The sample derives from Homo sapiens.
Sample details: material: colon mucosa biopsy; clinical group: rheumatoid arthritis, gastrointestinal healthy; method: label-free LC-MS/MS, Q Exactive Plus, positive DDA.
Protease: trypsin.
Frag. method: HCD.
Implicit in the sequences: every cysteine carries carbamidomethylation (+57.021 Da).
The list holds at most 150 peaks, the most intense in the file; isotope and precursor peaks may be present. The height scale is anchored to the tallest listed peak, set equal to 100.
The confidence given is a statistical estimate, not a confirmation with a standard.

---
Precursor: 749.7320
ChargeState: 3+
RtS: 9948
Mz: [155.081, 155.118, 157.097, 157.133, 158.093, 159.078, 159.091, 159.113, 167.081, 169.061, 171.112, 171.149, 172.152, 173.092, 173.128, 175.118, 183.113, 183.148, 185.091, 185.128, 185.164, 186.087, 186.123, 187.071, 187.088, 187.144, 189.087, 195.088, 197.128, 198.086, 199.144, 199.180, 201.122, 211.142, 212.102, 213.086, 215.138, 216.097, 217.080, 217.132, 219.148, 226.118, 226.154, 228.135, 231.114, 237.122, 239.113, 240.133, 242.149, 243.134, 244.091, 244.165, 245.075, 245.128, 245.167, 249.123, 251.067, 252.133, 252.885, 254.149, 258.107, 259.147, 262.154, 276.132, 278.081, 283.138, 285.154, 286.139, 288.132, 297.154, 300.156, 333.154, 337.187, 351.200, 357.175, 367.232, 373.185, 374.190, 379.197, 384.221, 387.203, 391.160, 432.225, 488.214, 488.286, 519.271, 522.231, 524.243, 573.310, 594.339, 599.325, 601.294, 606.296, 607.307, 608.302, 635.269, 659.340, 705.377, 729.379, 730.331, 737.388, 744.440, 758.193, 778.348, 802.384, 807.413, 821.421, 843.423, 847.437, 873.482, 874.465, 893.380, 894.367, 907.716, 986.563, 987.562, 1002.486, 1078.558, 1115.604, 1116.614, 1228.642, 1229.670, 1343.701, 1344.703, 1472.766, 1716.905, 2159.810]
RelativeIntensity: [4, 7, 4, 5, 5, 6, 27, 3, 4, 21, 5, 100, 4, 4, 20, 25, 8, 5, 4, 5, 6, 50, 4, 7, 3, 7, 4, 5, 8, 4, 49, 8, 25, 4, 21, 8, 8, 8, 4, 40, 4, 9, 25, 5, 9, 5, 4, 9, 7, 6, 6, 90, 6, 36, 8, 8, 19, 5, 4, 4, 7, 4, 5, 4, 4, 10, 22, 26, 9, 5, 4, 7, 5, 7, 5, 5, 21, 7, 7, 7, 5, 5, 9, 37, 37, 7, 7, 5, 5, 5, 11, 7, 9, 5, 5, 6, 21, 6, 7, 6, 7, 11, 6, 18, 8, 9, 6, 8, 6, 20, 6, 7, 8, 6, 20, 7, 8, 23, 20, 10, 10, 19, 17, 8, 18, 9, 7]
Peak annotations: 171.149 a2+ | 244.165 y2+ | 199.144 b2+ | 488.214 internal-PFQD | 488.286 y4+ | 226.154 y2-H2O+ | 285.154 internal-VGQ | 373.185 internal-QFP | 873.482 y7+ | 1115.604 y9+ | 986.563 y8+ | 599.325 y5-NH3+ | 744.440 y6+ | 1116.614 y9+ iso1 | 807.413 b14-NH3++ | 432.225 internal-VGQF | 245.167 y2+ iso1 | 333.154 internal-GQF | 384.221 b4+ | 601.294 internal-PFQDI | 374.190 internal-QFP iso1 | 987.562 y8+ iso1 | 391.160 internal-FQD | 357.175 internal-QDI | 172.152 a2+ iso1
Rank 1: VVGQFPFQDIELEKQPFPK isolated at M+1
Certainty: medium, 65%
Alternatives: VVGQFPFQ[+0.9840]DIELEKQPFPK (very low, 20%)
Protein's organism: Homo sapiens; Measured neutral mass: 2246.174 Da (M+1 peak)